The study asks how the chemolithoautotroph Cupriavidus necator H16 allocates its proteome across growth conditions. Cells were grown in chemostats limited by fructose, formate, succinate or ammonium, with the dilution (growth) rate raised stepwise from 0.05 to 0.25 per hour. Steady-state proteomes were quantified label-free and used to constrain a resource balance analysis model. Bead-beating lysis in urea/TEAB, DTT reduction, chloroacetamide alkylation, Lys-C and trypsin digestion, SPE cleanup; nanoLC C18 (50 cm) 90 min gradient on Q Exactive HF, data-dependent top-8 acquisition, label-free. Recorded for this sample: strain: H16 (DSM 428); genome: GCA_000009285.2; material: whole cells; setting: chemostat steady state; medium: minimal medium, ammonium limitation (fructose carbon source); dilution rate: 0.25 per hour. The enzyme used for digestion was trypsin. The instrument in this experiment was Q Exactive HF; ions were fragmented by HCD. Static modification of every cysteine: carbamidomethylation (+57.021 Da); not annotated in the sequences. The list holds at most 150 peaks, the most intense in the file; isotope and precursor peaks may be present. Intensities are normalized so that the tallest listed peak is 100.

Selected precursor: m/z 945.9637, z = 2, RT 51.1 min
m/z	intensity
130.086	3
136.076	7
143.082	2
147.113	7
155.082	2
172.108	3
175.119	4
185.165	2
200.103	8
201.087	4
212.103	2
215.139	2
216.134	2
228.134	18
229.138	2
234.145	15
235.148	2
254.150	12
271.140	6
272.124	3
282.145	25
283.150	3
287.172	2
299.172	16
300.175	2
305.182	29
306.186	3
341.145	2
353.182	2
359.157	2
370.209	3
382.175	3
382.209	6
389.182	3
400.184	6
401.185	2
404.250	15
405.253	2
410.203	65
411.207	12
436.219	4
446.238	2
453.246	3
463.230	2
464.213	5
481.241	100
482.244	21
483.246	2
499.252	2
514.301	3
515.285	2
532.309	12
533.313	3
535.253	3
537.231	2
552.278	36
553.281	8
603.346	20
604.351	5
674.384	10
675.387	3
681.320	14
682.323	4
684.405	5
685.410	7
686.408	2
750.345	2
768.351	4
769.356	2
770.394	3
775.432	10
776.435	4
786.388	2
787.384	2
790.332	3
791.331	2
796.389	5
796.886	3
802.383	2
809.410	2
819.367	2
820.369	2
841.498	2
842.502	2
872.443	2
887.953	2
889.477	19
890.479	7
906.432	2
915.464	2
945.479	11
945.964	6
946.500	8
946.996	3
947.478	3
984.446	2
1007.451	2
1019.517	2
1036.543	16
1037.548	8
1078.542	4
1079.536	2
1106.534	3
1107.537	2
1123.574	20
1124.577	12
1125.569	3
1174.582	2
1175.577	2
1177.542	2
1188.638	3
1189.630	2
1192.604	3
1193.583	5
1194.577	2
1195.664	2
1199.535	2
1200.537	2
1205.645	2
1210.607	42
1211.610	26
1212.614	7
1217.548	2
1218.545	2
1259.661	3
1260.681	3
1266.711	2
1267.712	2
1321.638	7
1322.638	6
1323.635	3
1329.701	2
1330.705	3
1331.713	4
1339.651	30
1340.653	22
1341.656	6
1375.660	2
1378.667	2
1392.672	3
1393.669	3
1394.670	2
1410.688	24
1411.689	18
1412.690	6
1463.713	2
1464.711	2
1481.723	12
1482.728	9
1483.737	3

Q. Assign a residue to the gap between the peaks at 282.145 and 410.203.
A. The distance between the peaks is 128.058, which fits the residue mass of glutamine (Q), 128.059.

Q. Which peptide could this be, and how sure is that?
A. {"(-17.03)-QAVQAAESSFNTAAQVASK": 0.99}

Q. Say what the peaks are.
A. 130.086 = y1-17; 143.082 = internal AA; 147.113 = y1; 155.082 = a2; 172.108 = internal QA-28; 200.103 = internal QA; 201.087 = internal AE; 216.134 = y2-18; 228.134 = internal VQ; 229.138 = internal VQ isotope; 234.145 = y2; 235.148 = y2 isotope; 254.150 = a3; 271.140 = internal QAA; 272.124 = internal AAE; 282.145 = b3; 283.150 = b3 isotope; 287.172 = y3-18; 299.172 = internal AVQ; 300.175 = internal AVQ isotope; 305.182 = y3; 306.186 = y3 isotope; 359.157 = internal AAES; 370.209 = internal AVQA; 382.209 = a4; 400.184 = internal QAAE; 401.185 = internal QAAE isotope; 404.250 = y4; 405.253 = y4 isotope; 410.203 = b4; 411.207 = b4 isotope; 453.246 = a5; 463.230 = b5-18; 464.213 = b5-17; 481.241 = b5; 482.244 = b5 isotope; 483.246 = b5 2nd isotope; 514.301 = y5-18; 515.285 = y5-17; 532.309 = y5; 533.313 = y5 isotope; 535.253 = b6-17; 552.278 = b6; 553.281 = b6 isotope; 603.346 = y6; 604.351 = y6 isotope; 674.384 = y7; 675.387 = y7 isotope; 681.320 = b7; 682.323 = b7 isotope; 750.345 = b8-18; 768.351 = b8; 769.356 = b8 isotope; 775.432 = y8; 776.435 = y8 isotope; 796.389 = y16-18^2; 796.886 = y16-18^2 isotope; 872.443 = y9-17; 889.477 = y9; 890.479 = y9 isotope; 945.964 = precursor^2; 984.446 = b10-18; 1019.517 = y10-17; 1036.543 = y10; 1037.548 = y10 isotope; 1123.574 = y11; 1124.577 = y11 isotope; 1192.604 = y12-18; 1193.583 = y12-17; 1194.577 = y12-17 isotope; 1199.535 = b12-18; 1200.537 = b12-18 isotope; 1210.607 = y12; 1211.610 = y12 isotope; 1212.614 = y12 2nd isotope; 1217.548 = b12; 1218.545 = b12 isotope; 1321.638 = y13-18; 1322.638 = y13-18 isotope; 1323.635 = y13-18 2nd isotope; 1339.651 = y13; 1340.653 = y13 isotope; 1341.656 = y13 2nd isotope; 1392.672 = y14-18; 1393.669 = y14-18 isotope; 1394.670 = y14-18 2nd isotope; 1410.688 = y14; 1411.689 = y14 isotope; 1412.690 = y14 2nd isotope; 1463.713 = y15-18; 1464.711 = y15-18 isotope; 1481.723 = y15; 1482.728 = y15 isotope; 1483.737 = y15 2nd isotope

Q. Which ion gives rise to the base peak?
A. Peak m/z 481.241 -> b5: the first 5 residues (QAVQA), charge 1+.

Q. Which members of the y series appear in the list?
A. y1, y2, y3, y4, y5, y6, y7, y8, y9, y10, y11, y12, y13, y14 and y15.

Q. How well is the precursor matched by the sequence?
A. Calculation gives m/z 945.9632, hence an error of +0.5 ppm.